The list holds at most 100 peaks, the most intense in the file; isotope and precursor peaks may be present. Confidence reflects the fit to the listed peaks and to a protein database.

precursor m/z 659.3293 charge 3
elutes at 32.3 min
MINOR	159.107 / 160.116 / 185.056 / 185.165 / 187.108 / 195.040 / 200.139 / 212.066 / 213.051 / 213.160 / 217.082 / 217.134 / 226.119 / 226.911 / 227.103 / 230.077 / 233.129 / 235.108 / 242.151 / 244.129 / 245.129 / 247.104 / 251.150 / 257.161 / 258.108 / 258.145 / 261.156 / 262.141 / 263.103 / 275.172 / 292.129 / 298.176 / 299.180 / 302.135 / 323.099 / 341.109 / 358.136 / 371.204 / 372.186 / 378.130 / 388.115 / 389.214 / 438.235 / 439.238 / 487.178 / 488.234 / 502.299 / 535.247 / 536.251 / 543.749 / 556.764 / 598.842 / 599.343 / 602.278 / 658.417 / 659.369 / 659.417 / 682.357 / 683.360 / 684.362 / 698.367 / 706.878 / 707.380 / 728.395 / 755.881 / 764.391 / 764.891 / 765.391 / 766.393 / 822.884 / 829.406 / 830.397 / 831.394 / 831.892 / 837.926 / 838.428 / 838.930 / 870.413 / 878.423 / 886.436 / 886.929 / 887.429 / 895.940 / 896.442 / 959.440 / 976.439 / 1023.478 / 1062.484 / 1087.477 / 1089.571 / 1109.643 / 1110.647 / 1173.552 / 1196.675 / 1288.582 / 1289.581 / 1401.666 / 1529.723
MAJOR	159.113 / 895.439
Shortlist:
1. SVDFDSESPRKPEIQNK 99%
PTMs: none
Formula: C84H134N24O31
Intensity explained: 60%
Observed mass: 1974.966 Da
Specificity: one end was not made by the enzyme
Order not shown by the fragments: S1-V2, S6-E7, P9-K11, P12-E13, N16-K17
Ions assigned: 159.113: a2; 160.116: a2 iso1; 187.108: b2; 217.082: internal-SE; 227.103: internal-PE; 235.108: internal-DF-CO; 242.151: internal-IQ; 244.129: y2-NH3; 261.156: y2; 263.103: internal-DF; 302.135: b3; 371.204: y3-H2O; 372.186: y3-NH3; 378.130: internal-DFD; 389.214: y3; 502.299: y4; 598.842: y10^2; 599.343: y10^2 iso1; 698.367: y12-NH3^2; 706.878: y12^2; 707.380: y12^2 iso1; 728.395: y6; 755.881: y13-NH3^2; 764.391: y13^2; 764.891: y13^2 iso1; 765.391: y13^2 iso2; 829.406: y14-NH3^2; 837.926: y14^2; 838.428: y14^2 iso1; 838.930: y14^2 iso2; 886.436: y15-H2O^2; 886.929: y15-NH3^2; 887.429: y15-NH3^2 iso1; 895.439: y15^2; 895.940: y15^2 iso1; 896.442: y15^2 iso2; 1109.643: y9; 1110.647: y9 iso1; 1196.675: y10

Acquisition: Digestion was done with trypsin. Instrument: Orbitrap Exploris 480, HCD.